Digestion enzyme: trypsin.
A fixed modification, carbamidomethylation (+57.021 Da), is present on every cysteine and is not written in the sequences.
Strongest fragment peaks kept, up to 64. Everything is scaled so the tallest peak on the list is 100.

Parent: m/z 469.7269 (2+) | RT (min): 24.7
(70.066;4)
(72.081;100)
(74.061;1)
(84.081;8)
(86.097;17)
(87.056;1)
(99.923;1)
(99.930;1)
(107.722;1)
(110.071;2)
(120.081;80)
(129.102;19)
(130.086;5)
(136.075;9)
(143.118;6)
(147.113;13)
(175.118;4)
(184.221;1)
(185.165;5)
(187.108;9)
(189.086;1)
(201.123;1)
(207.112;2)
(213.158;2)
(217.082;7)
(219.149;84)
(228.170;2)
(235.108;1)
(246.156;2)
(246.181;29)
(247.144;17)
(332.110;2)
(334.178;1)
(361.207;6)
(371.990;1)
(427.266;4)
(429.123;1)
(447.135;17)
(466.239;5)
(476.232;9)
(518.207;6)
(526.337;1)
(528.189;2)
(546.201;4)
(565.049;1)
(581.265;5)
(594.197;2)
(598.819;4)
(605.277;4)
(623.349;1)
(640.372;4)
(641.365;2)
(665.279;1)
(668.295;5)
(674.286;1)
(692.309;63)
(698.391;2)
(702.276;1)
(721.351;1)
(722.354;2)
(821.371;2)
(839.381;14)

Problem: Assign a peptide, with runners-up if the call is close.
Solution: VFSEDDVK - 0.99

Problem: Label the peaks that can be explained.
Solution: 72.08 V immonium, 84.08 K-NH3 immonium, 120.08 F immonium, 129.10 y(1)-H2O, 130.09 y(1)-NH3, 147.11 y(1), 189.09 internal-SE-CO, 207.11 internal-FS-CO, 217.08 internal-SE, 219.15 a(2), 228.17 y(2)-H2O, 235.11 internal-FS, 246.18 y(2), 247.14 b(2), 332.11 internal-SED, 334.18 b(3), 361.21 y(3), 447.14 internal-SEDD, 476.23 y(4), 605.28 y(5), 692.31 y(6), 821.37 y(7)-H2O, 839.38 y(7)